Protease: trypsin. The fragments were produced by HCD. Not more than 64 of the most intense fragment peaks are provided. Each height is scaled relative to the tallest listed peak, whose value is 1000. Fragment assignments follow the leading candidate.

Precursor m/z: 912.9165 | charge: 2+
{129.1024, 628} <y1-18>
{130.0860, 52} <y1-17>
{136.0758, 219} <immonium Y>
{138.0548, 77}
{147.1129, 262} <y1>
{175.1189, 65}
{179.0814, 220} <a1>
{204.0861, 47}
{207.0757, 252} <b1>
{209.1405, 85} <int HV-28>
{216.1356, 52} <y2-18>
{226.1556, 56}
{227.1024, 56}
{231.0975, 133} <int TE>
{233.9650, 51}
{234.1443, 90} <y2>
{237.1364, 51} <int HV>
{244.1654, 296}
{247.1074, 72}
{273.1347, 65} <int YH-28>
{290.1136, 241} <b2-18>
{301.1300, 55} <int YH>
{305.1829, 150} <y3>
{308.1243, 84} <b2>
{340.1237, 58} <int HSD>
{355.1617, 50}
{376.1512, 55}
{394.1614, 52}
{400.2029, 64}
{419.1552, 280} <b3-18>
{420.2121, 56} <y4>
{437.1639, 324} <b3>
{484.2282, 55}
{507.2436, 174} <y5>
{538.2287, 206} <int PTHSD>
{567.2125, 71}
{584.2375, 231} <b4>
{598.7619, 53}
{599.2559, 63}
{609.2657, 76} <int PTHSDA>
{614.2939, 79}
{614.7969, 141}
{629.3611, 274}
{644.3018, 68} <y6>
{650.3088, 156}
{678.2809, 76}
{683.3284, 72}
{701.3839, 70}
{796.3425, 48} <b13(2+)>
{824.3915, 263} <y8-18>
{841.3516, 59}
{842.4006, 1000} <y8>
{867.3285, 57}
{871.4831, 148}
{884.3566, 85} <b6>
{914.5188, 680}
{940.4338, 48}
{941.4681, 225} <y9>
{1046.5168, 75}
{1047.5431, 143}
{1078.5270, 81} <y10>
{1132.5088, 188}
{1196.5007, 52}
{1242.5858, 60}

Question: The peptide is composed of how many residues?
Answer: Number of residues: 15.

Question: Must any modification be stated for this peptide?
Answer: Yes. Modification(s): carbamylation on the N-terminus.

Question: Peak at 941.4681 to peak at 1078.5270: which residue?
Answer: The difference is 137.0589, which corresponds to histidine (H), residue mass 137.0589.

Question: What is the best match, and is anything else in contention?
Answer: (carb)-YTEFYHVPTHSDASK [near certain, 99%]

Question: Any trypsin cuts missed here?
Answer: No, none.

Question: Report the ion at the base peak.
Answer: At m/z 842.4006 the ion is y8, which denotes the last 8 residues (PTHSDASK), charge 1+.